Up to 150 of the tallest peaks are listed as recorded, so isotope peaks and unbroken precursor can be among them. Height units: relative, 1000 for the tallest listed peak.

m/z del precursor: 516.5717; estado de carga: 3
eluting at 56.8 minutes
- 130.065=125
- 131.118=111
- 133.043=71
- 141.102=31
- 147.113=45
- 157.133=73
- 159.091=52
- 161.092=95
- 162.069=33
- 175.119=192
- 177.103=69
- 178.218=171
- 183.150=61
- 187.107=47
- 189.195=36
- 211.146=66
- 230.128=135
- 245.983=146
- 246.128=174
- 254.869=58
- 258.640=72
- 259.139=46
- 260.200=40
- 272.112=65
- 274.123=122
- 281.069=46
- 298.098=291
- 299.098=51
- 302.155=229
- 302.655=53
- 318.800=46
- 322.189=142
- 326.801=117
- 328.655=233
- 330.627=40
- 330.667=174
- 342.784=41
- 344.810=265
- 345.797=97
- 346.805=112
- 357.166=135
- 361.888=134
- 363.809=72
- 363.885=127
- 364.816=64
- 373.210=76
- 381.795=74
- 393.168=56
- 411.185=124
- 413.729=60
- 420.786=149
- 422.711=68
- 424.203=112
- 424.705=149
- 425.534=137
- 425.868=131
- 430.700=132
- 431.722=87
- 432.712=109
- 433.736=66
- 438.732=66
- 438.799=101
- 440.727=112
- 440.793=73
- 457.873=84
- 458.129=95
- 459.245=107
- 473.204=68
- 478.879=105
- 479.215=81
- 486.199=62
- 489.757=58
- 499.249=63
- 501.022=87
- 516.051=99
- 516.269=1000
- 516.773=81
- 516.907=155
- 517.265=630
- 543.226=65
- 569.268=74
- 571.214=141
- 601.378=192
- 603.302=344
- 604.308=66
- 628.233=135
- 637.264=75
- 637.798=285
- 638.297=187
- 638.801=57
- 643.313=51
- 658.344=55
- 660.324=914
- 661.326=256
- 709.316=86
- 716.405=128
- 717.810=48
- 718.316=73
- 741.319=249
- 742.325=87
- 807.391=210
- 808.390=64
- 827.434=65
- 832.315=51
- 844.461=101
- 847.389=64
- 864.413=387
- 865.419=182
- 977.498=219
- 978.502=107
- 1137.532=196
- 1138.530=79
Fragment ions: 133.043 imm. C(cam), 175.119 y_1+, 230.128 y_3++, 246.128 a_2+, 258.640 y_4++, 259.139 y_4++ 13C, 274.123 b_2+, 298.098 int C[Carbamidomethyl]H, 299.098 int C[Carbamidomethyl]H 13C, 302.155 y_5++, 302.655 y_5++ 13C, 322.189 y_2+, 330.667 y_6++, 393.168 b_3-H2O+, 411.185 b_3+, 424.203 y_8-NH3++, 425.534 y_11+++, 425.868 y_11+++ 13C, 432.712 y_8++, 458.129 int C[Carbamidomethyl]HC[Carbamidomethyl], 459.245 y_3+, 473.204 b_8++, 478.879 y_12+++, 479.215 y_12+++ 13C, 499.249 y_4-NH3+, 569.268 y_10++, 571.214 b_4+, 603.302 y_5+, 604.308 y_5+ 13C, 637.798 y_11++, 638.297 y_11++ 13C, 638.801 y_11++ 13C2, 660.324 y_6+, 661.326 y_6+ 13C, 717.810 y_12++, 718.316 y_12++ 13C, 741.319 b_6+, 742.325 b_6+ 13C, 807.391 y_7+, 808.390 y_7+ 13C, 847.389 y_8-NH3+, 864.413 y_8+, 865.419 y_8+ 13C, 977.498 y_9+, 978.502 y_9+ 13C, 1137.532 y_10+, 1138.530 y_10+ 13C
Candidate peptides:
- LC[Carbamidomethyl]HC[Carbamidomethyl]LGFGSGHFR (confidence 0.99)
Modifications: carbamidomethylation on C2 and carbamidomethylation on C4; Chemical formula: C67H98N22O17S2; Precursor mass error: +0.7 ppm; Explained intensity: 50%; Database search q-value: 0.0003; Neutral mass: 1546.693 Da

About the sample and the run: Source organism: Macaca mulatta. Sample conditions: material: depleted plasma; health: cortical injury of primary motor cortex; time: 14 days after injury (before second infusion). Proteins were subjected to digestion with trypsin. Instrument: Orbitrap Fusion Lumos, HCD.